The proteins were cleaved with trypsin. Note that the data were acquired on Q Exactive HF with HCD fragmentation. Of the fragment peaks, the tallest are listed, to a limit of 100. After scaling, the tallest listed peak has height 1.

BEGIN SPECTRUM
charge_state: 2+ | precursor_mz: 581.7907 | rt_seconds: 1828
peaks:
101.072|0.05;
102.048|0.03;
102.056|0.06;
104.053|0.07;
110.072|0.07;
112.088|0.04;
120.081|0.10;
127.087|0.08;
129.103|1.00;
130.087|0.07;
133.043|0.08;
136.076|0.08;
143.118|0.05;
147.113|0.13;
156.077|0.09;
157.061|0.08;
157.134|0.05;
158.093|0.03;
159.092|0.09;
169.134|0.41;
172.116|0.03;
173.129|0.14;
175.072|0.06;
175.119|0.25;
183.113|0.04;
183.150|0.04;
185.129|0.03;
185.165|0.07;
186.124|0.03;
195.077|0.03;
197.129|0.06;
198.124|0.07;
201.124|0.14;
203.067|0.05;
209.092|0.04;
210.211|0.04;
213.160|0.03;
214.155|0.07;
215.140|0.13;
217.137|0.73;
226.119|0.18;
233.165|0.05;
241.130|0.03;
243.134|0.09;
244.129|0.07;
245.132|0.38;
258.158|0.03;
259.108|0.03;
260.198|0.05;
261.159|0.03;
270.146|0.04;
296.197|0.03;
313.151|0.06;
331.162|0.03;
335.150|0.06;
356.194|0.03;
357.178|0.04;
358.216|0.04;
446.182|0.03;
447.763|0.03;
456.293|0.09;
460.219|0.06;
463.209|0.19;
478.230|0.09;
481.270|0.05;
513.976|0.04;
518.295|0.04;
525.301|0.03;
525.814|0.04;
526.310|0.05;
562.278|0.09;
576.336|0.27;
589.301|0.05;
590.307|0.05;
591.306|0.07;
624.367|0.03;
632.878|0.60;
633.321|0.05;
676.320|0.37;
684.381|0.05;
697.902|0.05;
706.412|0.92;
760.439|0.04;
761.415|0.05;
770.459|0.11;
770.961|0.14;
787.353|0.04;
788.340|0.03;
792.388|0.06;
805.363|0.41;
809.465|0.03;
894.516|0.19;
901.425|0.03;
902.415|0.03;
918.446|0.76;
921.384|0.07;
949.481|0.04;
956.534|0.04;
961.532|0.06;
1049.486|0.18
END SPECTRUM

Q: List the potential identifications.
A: IMLENVQC(+57.02)R (firm)

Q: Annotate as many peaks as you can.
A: 101.072: immonium Q, 102.056: immonium E, 104.053: immonium M, 112.088: immonium R-17, 133.043: immonium C(cam), 158.093: y1-17, 175.119: y1, 217.137: a2, 245.132: b2, 335.150: y2, 357.178: int. LEN, 358.216: b3, 446.182: y3-17, 463.209: y3, 562.278: y4, 676.320: y5, 787.353: y6-18, 788.340: y6-17, 805.363: y6, 901.425: y7-17, 918.446: y7, 1049.486: y8

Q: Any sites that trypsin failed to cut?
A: The peptide contains none.